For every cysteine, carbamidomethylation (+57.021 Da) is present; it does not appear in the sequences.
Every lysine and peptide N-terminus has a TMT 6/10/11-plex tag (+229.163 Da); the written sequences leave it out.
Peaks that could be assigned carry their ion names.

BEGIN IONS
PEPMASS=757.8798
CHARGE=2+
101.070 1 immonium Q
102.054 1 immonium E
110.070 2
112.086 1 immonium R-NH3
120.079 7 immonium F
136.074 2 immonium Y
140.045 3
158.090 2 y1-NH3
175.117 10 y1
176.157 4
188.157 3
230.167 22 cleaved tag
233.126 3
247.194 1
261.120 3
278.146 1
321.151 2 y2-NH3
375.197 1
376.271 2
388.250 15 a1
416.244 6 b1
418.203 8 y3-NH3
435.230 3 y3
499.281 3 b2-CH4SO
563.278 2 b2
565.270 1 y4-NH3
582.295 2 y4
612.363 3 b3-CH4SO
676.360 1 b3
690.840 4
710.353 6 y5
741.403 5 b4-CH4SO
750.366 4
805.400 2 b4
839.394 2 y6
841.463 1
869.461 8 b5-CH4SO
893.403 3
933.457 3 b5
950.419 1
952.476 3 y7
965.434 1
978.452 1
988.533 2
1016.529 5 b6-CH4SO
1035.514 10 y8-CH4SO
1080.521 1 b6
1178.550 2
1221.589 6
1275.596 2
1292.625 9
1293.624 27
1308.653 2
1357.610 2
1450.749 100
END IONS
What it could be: {"WM[+15.9949]LEQFPYR": 0.99}
Modified residues: oxidation on M2
Formula: C69[13C]4H104N15[15N]O17S
Theoretical neutral mass: 1513.7591 Da
Mass error: -9.2 ppm
Matched intensity: 42%
Cleavages seen: 7 of 8
Protein: Kazal-like domain-containing protein (NEMVEDRAFT_v1g215469, A7SPL6)
Organism: Nematostella vectensis
Observed mass: 1513.745 Da
Order not fixed by the main ion series: P7-Y8

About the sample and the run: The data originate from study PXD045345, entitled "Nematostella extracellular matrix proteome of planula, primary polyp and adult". Sample: Nematostella vectensis. Digestion: trypsin. The instrument was Q Exactive.